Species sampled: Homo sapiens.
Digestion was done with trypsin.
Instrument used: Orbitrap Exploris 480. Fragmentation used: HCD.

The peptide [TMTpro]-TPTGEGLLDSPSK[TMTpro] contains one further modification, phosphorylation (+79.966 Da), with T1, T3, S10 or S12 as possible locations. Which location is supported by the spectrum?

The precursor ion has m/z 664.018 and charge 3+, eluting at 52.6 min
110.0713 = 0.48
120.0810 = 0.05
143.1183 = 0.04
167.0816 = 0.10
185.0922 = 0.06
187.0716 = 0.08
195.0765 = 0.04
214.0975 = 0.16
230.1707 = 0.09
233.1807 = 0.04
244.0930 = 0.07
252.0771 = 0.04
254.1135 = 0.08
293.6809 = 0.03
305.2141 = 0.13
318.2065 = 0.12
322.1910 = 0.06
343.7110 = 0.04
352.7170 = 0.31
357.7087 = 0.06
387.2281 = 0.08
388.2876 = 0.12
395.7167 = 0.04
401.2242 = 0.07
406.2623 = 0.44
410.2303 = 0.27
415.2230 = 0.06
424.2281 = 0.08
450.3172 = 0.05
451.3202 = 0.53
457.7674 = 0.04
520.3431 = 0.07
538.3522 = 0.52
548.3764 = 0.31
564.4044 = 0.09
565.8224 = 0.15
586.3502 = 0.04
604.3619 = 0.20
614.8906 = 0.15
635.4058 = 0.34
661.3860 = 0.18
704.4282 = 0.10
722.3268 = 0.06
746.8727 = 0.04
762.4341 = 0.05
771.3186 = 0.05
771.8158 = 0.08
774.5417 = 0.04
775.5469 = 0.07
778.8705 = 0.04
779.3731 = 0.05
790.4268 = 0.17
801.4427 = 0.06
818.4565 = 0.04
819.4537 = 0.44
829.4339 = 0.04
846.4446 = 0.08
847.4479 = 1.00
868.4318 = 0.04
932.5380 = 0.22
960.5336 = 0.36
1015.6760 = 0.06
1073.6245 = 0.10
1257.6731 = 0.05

Localized to S10: [TMTpro]-TPTGEGLLDS[Phospho]PSK[TMTpro]. The ions y3^2+ at 318.2065, y2 at 538.3522 and y3 at 635.4058 fit S10 and not S12. Checked against b3 at 604.3619, b6 at 847.4479 and b7 at 960.5336: S10 fits, no fit for T3. The modification must be on S10, not on T1, to fit b1 at 406.2623, b6 at 847.4479 and b7 at 960.5336.

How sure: 99%
Fragment ions:
* 167.08 = internal-PS-H2O
* 185.09 = internal-PS
* 187.07 = internal-GE
* 244.09 = internal-GEG
* 305.21 = cleaved tag
* 318.21 = y3^2+
* 352.72 = y4-H3PO4^2+
* 406.26 = b1
* 410.23 = y5-H3PO4^2+
* 451.32 = y1
* 520.34 = y2-H2O
* 538.35 = y2
* 586.35 = b3-H2O
* 604.36 = b3
* 635.41 = y3
* 661.39 = b4
* 704.43 = y4-H3PO4
* 762.43 = a5
* 790.43 = b5
* 819.45 = y5-H3PO4
* 829.43 = b6-H2O
* 847.45 = b6
* 932.54 = y6-H3PO4
* 960.53 = b7
* 1073.62 = b8
* 1257.67 = b10-H3PO4